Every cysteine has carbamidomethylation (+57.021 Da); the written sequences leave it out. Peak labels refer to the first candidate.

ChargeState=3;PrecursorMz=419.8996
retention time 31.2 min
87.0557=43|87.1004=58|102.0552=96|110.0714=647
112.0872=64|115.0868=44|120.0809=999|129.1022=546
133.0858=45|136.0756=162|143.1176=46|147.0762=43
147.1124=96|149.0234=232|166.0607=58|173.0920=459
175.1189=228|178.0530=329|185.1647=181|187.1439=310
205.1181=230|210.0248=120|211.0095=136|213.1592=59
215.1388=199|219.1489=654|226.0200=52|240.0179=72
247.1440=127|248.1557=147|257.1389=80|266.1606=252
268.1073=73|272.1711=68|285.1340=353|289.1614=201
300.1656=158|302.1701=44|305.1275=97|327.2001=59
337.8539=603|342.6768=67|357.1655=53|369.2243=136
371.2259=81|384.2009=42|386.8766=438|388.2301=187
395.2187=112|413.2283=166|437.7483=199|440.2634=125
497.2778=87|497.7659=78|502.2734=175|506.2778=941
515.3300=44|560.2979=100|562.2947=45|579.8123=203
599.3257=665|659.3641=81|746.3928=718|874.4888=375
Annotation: imm N 87.0557, imm H 110.0714, imm R-NH3 112.0872, imm F 120.0809, y1 175.1189, a2 219.1489, b2 247.1440, FH-CO internal 257.1389, HK internal 266.1606, FH internal 285.1340, y2 289.1614, y5^2+ 300.1656, y8^3+ 337.8539, b3 384.2009, y9^3+ 386.8766, y3 388.2301, FHK internal 413.2283, y7^2+ 437.7483, y8-NH3^2+ 497.7659, y4 502.2734, y8^2+ 506.2778, FHKF internal 560.2979, y9^2+ 579.8123, y5 599.3257, b5 659.3641, y6 746.3928, y7 874.4888
Proposed sequence: VFHKFPNVNR - 99%
Modifications: none
Elemental formula: C59H88N18O13
Precursor mass error: -0.7 ppm
Bonds covered: 9 of 9
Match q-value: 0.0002
Protein: Zinc finger protein 92 (ZNF92, Q03936)
Location: 153-162
Taxon: Homo sapiens
Order not fixed by the main ion series: none

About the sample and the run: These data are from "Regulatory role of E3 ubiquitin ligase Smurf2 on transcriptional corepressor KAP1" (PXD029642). Organism of origin: Homo sapiens. Experimental condition: strain: HEK293T; material: cells; genotype: FLAG-KAP1 overexpression. Digestion enzyme: trypsin. Peptides were fragmented with HCD and the spectra were recorded on Q Exactive.